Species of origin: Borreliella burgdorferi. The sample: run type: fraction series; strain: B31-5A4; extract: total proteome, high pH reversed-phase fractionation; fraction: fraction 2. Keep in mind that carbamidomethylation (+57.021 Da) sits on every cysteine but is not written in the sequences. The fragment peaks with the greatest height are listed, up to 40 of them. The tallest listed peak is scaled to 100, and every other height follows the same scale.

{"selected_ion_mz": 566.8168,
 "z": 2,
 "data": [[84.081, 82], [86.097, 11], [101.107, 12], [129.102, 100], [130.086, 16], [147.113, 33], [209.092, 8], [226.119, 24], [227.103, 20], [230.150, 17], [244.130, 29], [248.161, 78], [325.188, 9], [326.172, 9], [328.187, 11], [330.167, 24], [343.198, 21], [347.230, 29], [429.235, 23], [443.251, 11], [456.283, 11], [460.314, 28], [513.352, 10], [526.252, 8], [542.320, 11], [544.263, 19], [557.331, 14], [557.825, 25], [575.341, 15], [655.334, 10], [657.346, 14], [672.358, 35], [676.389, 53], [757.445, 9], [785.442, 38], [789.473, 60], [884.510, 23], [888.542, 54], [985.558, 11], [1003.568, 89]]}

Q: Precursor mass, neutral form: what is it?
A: Multiplying (m/z − 1.00728) by 2 gives a neutral mass of 1131.619 Da.

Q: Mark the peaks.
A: y1 147.113, y3 347.230, y4 460.314, y6 676.389, y7 789.473, y1-H2O 129.102, y1-NH3 130.086, internal IES 330.167, internal IESL 443.251, K-NH3 immonium 84.081, L/I immonium 86.097, K immonium 101.107

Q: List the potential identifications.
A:
  [+42.0106]-IMGIESLSLK	0.99